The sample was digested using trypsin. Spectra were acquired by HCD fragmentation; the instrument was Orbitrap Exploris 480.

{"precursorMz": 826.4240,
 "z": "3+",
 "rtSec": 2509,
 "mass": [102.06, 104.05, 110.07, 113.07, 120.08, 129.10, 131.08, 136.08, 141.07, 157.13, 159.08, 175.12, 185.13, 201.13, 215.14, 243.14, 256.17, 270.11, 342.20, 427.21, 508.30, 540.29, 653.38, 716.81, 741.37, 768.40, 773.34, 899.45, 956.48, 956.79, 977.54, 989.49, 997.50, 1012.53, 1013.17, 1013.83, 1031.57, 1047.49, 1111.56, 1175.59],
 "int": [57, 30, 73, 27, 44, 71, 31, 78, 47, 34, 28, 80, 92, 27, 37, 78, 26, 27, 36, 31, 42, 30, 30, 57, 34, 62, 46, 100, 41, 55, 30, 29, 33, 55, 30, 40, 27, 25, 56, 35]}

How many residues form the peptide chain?
21 residues.

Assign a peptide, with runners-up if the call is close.
#1 LAAPMLKNDYGQYLMDILHDR 99%

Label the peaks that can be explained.
104.05,Imm-M
110.07,Imm-H
136.08,Imm-Y
157.13,a2
175.12,y1
185.13,b2
256.17,b3
342.20,DIL internal
427.21,y3
540.29,y4
653.38,y5
741.37,y18^3
768.40,y6
899.45,y7
997.50,y16^2
1012.53,y8
1175.59,y9